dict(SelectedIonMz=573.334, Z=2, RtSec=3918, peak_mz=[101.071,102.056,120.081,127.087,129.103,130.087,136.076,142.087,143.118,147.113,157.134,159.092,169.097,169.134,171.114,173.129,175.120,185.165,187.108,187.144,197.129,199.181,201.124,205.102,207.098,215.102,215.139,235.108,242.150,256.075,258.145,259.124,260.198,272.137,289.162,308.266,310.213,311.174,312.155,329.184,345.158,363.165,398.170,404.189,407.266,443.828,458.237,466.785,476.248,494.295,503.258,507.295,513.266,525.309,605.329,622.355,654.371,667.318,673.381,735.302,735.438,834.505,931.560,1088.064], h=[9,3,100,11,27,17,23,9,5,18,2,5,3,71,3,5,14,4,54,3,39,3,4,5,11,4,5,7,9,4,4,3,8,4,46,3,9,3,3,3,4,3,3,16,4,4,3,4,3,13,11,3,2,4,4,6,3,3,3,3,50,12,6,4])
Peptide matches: {"DVPVIQSFLK": 0.99}
Mods: none
Explained intensity: 66%
Source protein: Multifunctional fusion protein (msrB, A0AA87NRN5)
What each peak is: {"147.113": "y1", "260.198": "y2", "407.266": "y3", "494.295": "y4", "622.355": "y5", "735.438": "y6", "834.505": "y7", "931.560": "y8", "215.102": "b2", "312.155": "b3", "129.103": "y1-H2O", "130.087": "y1-NH3", "605.329": "y5-NH3", "187.108": "a2", "169.134": "internal-VP-CO", "197.129": "internal-VP", "235.108": "internal-SF", "242.150": "internal-IQ", "310.213": "internal-PVI", "311.174": "internal-IQS-H2O", "329.184": "internal-IQS", "345.158": "internal-QSF-H2O", "363.165": "internal-QSF", "476.248": "internal-IQSF", "101.071": "Imm-Q", "120.081": "Imm-F"}

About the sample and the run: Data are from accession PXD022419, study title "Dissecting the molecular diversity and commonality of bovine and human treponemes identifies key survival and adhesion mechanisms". Conditions of this sample: material: cell pellet. The digest was prepared with trypsin. Recorded on Q Exactive.